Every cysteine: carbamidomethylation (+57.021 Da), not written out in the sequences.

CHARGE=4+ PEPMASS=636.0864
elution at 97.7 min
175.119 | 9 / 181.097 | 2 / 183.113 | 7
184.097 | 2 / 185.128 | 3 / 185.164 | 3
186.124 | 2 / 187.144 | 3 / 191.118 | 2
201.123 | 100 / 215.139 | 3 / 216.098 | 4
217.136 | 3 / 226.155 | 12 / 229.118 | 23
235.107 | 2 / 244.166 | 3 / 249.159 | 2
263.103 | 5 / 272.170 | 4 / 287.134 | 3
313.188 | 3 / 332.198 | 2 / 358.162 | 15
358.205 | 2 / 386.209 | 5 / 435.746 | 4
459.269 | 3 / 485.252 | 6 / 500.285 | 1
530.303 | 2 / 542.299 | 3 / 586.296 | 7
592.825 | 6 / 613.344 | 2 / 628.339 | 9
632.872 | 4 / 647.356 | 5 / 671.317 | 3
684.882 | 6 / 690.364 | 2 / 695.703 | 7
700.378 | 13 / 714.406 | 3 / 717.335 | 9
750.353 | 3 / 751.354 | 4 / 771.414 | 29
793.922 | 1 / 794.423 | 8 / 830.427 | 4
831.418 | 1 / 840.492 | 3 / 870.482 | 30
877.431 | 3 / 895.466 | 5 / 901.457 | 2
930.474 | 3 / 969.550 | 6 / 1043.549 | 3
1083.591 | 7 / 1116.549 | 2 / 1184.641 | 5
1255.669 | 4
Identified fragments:
175.119: y1
185.128: int LA
201.123: a2
216.098: int TN
226.155: int PK
229.118: b2
287.134: int ATN
313.188: int PKS
358.162: b3
386.209: y6 2+
435.746: y7 2+
485.252: y3
542.299: y9 2+
586.296: int PKSWS
592.825: y10 2+
613.344: y4
628.339: y11 2+
684.882: y12 2+
695.703: y18 3+
700.378: y5
717.335: int PKSWSM
771.414: y6
793.922: y14 2+
870.482: y7
930.474: y16 2+
969.550: y8
1083.591: y9
1184.641: y10
1255.669: y11
Rank 1: DIEVPKSWSMLATNVVASKYFR
P(correct): 99%
Close rivals: none
PTMs: none
Formula: C116H181N29O33S
Share of listed intensity explained: 76%
Neutral mass: 2540.316 Da
Residues whose order the peaks leave open: D1-I2, P5-K6, S7-W8, S9-M10, Y20-F21

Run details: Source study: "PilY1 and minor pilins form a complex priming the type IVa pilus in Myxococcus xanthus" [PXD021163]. organism=Myxococcus xanthus DK 1622. Conditions of this sample: strain: DK1622 derivative. Digestion was done with trypsin. The experiment used Q Exactive as its mass spectrometer.